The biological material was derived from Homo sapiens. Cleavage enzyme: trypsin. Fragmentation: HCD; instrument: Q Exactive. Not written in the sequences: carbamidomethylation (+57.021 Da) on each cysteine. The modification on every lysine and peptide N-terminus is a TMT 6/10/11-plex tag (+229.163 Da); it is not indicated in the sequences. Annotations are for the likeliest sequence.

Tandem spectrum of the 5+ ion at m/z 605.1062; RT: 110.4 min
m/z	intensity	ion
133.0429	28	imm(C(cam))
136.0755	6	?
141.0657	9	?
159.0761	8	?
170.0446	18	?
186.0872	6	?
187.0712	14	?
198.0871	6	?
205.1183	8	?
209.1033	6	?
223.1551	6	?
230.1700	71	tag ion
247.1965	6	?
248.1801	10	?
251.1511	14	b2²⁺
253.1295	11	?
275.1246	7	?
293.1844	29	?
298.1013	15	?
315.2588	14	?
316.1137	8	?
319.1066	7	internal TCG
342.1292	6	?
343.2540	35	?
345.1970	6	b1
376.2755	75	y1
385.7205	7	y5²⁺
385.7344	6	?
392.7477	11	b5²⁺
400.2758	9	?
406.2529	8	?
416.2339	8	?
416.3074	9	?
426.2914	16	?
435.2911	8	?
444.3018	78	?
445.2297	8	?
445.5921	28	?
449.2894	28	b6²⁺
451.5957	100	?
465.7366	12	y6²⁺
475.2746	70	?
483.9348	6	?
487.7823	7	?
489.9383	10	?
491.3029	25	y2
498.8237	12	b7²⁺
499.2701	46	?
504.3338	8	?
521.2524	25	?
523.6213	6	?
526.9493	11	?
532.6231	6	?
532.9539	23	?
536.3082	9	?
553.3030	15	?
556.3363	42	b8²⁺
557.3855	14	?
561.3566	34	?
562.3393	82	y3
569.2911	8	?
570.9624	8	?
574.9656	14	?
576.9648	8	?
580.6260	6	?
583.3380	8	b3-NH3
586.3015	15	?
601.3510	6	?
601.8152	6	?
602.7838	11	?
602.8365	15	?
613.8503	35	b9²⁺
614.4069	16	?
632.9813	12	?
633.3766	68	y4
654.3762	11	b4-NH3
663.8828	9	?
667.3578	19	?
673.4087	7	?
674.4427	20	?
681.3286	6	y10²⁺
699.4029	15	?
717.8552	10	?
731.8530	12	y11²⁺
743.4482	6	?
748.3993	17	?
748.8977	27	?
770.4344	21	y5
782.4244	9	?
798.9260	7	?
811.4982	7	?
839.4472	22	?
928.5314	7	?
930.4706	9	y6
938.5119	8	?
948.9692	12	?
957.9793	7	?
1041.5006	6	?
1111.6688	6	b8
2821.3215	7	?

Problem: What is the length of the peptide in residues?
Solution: Peptide length = 23 residues.

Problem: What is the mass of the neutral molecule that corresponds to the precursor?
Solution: Result 3020.495 Da; calc: (m/z − 1.00728) × 5.

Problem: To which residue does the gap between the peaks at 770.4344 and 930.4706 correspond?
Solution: The match is cysteine (C) with carbamidomethylation: gap 160.0362, residue mass 160.0306.

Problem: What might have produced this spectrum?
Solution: DRVAILVDDM[Oxidation]ADTCGTICHAADK (prob. 90%)

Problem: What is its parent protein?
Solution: Ribose-phosphate pyrophosphokinase 1 (PRPS1, P60891), residues 213 to 235; it is shared, with other genes numbering 1.

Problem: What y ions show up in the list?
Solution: y1, y2, y3, y4, y5, y6, y10 and y11.

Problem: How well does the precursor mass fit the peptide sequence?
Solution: theoretical_mz=605.1027; error=+5.8 ppm.